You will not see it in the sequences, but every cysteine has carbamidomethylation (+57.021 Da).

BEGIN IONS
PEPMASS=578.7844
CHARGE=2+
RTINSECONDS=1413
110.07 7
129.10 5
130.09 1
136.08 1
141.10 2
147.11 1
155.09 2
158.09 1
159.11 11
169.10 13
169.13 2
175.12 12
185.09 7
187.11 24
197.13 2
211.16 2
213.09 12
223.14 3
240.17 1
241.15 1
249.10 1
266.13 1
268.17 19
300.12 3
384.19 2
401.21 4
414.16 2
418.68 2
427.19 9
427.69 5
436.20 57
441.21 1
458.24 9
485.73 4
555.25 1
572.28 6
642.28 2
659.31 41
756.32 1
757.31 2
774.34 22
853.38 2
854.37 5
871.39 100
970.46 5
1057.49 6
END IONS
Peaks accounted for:
175.12 y1+
401.21 y3+
458.24 y4+
572.28 y5+
659.31 y6+
774.34 y7+
871.39 y8+
436.20 y8++
970.46 y9+
485.73 y9++
1057.49 y10+
187.11 b2+
158.09 y1-NH3+
384.19 y3-NH3+
441.21 y4-NH3+
555.25 y5-NH3+
642.28 y6-NH3+
756.32 y7-H2O+
757.31 y7-NH3+
853.38 y8-H2O+
854.37 y8-NH3+
427.19 y8-H2O++
427.69 y8-NH3++
169.10 b2-H2O+
268.17 b3-H2O+
159.11 a2+
169.13 internal VP-CO
185.09 internal PD-CO
197.13 internal VP
213.09 internal PD
300.12 internal PDS
414.16 internal PDSN
Leading candidate: VSVPDSNGPER
Certainty: 0.99
Formula: C47H77N15O19
Share of listed intensity explained: 93%
Backbone bonds with an ion: 9 of 10
Order taken from the database: P9-E10

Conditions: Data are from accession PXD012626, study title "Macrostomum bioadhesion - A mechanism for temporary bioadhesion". Material from Macrostomum lignano was analysed. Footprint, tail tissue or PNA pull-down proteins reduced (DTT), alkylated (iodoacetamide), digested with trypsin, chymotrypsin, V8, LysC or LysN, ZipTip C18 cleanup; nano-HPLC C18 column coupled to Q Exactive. Recorded for this sample: strain: DV1. Proteolytic enzyme: trypsin. Spectra from Q Exactive, fragmentation method HCD.